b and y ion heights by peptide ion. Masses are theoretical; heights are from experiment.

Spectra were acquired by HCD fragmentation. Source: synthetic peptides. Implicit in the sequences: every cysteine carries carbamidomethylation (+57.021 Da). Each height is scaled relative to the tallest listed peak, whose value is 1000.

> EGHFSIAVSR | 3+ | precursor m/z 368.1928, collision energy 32
175.12 | 368 (y1)
181.11 | 22 (y3 2+)
187.07 | 3 (b2)
216.63 | 10 (y4 2+)
262.15 | 666 (y2)
279.62 | 7 (b5 2+)
324.13 | 222 (b3)
361.22 | 844 (y3)
432.26 | 1000 (y4)
458.75 | 3 (y8 2+)
471.20 | 83 (b4)
545.34 | 39 (y5)
558.23 | 158 (b5)
632.37 | 16 (y6)
671.31 | 26 (b6)
742.35 | 10 (b7)
779.44 | 13 (y7)

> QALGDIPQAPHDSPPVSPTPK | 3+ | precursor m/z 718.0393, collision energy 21
147.11 | 4 (y1)
200.10 | 130 (b2)
244.17 | 19 (y2)
313.19 | 98 (b3)
370.21 | 15 (b4)
411.74 | 4 (y8 2+)
442.27 | 8 (y4)
485.24 | 21 (b5)
529.30 | 7 (y5)
581.30 | 106 (y11 2+)
598.32 | 41 (b6)
622.31 | 3 (b12 2+)
629.82 | 54 (y12 2+)
665.34 | 44 (y13 2+)
714.35 | 3 (b14 2+)
725.42 | 7 (y7)
729.37 | 21 (y14 2+)
777.90 | 1000 (y15 2+)
822.47 | 22 (y8)
834.44 | 180 (y16 2+)
891.95 | 86 (y17 2+)
894.47 | 5 (b9)
909.50 | 16 (y9)
920.47 | 279 (y18 2+)
977.01 | 216 (y19 2+)
1012.53 | 21 (y20 2+)
1024.53 | 4 (y10)
1258.64 | 19 (y12)

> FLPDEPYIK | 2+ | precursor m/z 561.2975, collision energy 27
147.11 | 28 (y1)
260.20 | 7 (y2)
261.16 | 108 (b2)
423.26 | 4 (y3)
431.22 | 1000 (y7 2+)
473.24 | 1 (b4)
487.76 | 21 (y8 2+)
520.31 | 76 (y4)
649.36 | 78 (y5)
764.38 | 85 (y6)
861.44 | 614 (y7)
974.52 | 6 (y8)

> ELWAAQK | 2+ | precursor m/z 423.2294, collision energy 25
147.11 | 114 (y1)
243.13 | 92 (b2)
275.17 | 121 (y2)
302.17 | 396 (y5 2+)
346.21 | 399 (y3)
358.71 | 13 (y6 2+)
417.25 | 1000 (y4)
603.32 | 887 (y5)
716.41 | 20 (y6)

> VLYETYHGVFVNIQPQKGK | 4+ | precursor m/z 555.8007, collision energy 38
147.11 | 31 (y1)
204.13 | 137 (y2)
213.16 | 183 (b2)
279.17 | 60 (y5 2+)
332.23 | 285 (y3)
456.77 | 15 (y8 2+)
460.29 | 57 (y4)
506.30 | 37 (y9 2+)
557.34 | 1000 (y5)
685.40 | 44 (y6)
726.41 | 42 (y13 2+)
798.48 | 67 (y7)
906.44 | 17 (b7)
912.53 | 86 (y8)
922.99 | 11 (y16 2+)
963.46 | 62 (b8)
1011.59 | 29 (y9)
1062.53 | 42 (b9)
1158.66 | 26 (y10)
1209.59 | 57 (b10)
1308.66 | 11 (b11)
1314.75 | 16 (y12)

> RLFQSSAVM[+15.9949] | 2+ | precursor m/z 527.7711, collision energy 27
166.05 | 1000 (y1)
265.12 | 238 (y2)
270.19 | 8 (b2)
273.16 | 6 (b4 2+)
316.68 | 5 (b5 2+)
336.16 | 22 (y3)
360.20 | 8 (b6 2+)
395.71 | 21 (b7 2+)
417.26 | 22 (b3)
423.19 | 8 (y4)
445.25 | 12 (b8 2+)
510.22 | 14 (y5)
545.32 | 53 (b4)
632.35 | 34 (b5)
638.28 | 5 (y6)
719.38 | 85 (b6)
790.42 | 519 (b7)
889.49 | 883 (b8)

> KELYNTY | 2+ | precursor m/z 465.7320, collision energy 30
182.08 | 1000 (y1)
258.14 | 53 (b2)
283.13 | 198 (y2)
371.23 | 160 (b3)
534.29 | 118 (b4)
648.34 | 108 (b5)
749.38 | 108 (b6)

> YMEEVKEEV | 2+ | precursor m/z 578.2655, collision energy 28
118.09 | 204 (y1)
295.11 | 434 (b2)
504.27 | 450 (y4)
603.33 | 234 (y5)
732.38 | 273 (y6)
861.42 | 1000 (y7)
992.46 | 332 (y8)
1038.44 | 163 (b8)

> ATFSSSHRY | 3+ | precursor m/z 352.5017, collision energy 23
173.09 | 261 (b2)
182.08 | 261 (y1)
368.67 | 542 (y6 2+)
442.21 | 1000 (y7 2+)
492.73 | 457 (y8 2+)
562.27 | 208 (y4)
649.31 | 353 (y5)
736.34 | 421 (y6)

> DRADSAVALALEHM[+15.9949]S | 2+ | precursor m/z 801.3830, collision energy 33
253.09 | 193 (y2)
272.14 | 38 (b2)
343.17 | 35 (b3)
358.17 | 30 (b7 2+)
390.14 | 476 (y3)
393.69 | 164 (b8 2+)
450.23 | 260 (b9 2+)
458.20 | 272 (b4)
485.75 | 307 (b10 2+)
519.19 | 89 (y4)
542.29 | 70 (b11 2+)
545.23 | 19 (b5)
606.81 | 24 (b12 2+)
616.27 | 69 (b6)
632.27 | 58 (y5)
675.34 | 541 (b13 2+)
703.31 | 73 (y6)
715.34 | 168 (b7)
743.87 | 64 (y14 2+)
748.86 | 136 (b14 2+)
786.37 | 325 (b8)
816.39 | 27 (y7)
887.43 | 40 (y8)
899.46 | 257 (b9)
970.50 | 470 (b10)
986.50 | 15 (y9)
1083.58 | 292 (b11)
1144.57 | 22 (y11)
1212.62 | 1000 (b12)
1349.68 | 54 (b13)

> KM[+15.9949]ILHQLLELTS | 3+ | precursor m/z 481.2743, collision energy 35
104.05 | 6 (immonium M)
106.05 | 1000 (y1)
195.11 | 29 (b3 2+)
207.10 | 405 (y2)
276.14 | 38 (b2)
320.18 | 78 (y3)
320.19 | 78 (b5 2+)
384.22 | 979 (b6 2+)
389.22 | 39 (b3)
440.76 | 983 (b7 2+)
497.30 | 528 (b8 2+)
502.31 | 65 (b4)
561.82 | 739 (b9 2+)
618.36 | 75 (b10 2+)
639.36 | 152 (b5)
767.42 | 73 (b6)
880.51 | 67 (b7)
993.59 | 34 (b8)
1122.63 | 52 (b9)